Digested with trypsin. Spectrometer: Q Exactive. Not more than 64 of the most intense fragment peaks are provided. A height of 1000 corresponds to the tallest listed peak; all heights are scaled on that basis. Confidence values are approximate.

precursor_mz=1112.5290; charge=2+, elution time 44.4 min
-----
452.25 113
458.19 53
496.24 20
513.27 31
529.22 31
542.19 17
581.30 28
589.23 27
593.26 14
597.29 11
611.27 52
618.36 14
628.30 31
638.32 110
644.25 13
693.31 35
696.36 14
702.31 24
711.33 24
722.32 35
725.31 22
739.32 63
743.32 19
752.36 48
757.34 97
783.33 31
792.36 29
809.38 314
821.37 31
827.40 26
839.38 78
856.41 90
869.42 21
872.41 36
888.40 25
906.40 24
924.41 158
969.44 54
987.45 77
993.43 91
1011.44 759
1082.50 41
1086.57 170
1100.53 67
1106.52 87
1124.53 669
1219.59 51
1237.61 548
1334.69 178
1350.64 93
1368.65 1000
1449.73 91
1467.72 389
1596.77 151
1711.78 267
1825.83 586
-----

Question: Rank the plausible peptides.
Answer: DLGINDEVMLLSDGNGEFTGK
Conf.: secure

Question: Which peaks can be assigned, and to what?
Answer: 452.25 is y4 | 458.19 is internal-NDEV | 496.24 is b5-NH3 | 513.27 is b5 | 581.30 is y5 | 611.27 is b6-NH3 | 628.30 is b6 | 638.32 is y6 | 739.32 is b7-H2O | 752.36 is y7 | 757.34 is b7 | 792.36 is y8-NH3 | 809.38 is y8 | 839.38 is b8-NH3 | 856.41 is b8 | 906.40 is y9-H2O | 924.41 is y9 | 969.44 is b9-H2O | 987.45 is b9 | 993.43 is y10-H2O | 1011.44 is y10 | 1100.53 is b10 | 1106.52 is y11-H2O | 1124.53 is y11 | 1219.59 is y12-H2O | 1237.61 is y12 | 1350.64 is y13-H2O | 1368.65 is y13 | 1449.73 is y14-H2O | 1467.72 is y14 | 1596.77 is y15 | 1711.78 is y16 | 1825.83 is y17